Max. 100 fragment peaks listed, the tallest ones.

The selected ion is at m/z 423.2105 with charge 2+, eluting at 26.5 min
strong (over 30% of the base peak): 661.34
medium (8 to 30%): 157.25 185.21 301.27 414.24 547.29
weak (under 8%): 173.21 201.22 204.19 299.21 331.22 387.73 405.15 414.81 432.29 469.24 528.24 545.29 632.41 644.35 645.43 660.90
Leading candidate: AINDMPGK
Assignment confidence: 99%
Modifications: none
Formula: C35H60N10O12S
Calculated monoisotopic mass: 844.4113 Da
Matched intensity: 88%
Protein match: Uncharacterized protein (AB1Y20_005869, A0AB34J0Z9)
Position in protein: 30-37
Protein's organism: Prymnesium parvum
Observed mass: 844.406 Da
Cleavage: one end was not made by the enzyme
Stretches of unproven order: G7-K8
Assignments:
157.25,a2
185.21,b2
204.19,y2
299.21,b3
301.27,y3
331.22,y6++
387.73,y7++
432.29,y4
528.24,b5-NH3
545.29,b5
547.29,y5
661.34,y6

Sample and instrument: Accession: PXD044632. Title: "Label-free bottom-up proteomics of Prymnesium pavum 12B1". The specimen is from Prymnesium parvum. The sample: strain: 12B1; material: lyophilized cell pellet; extract: tryptic peptides (urea/SDS lysate). Cleaved with trypsin. Instrument: Orbitrap Fusion, CID. Expect fragment mass errors of up to 0.5 m/z.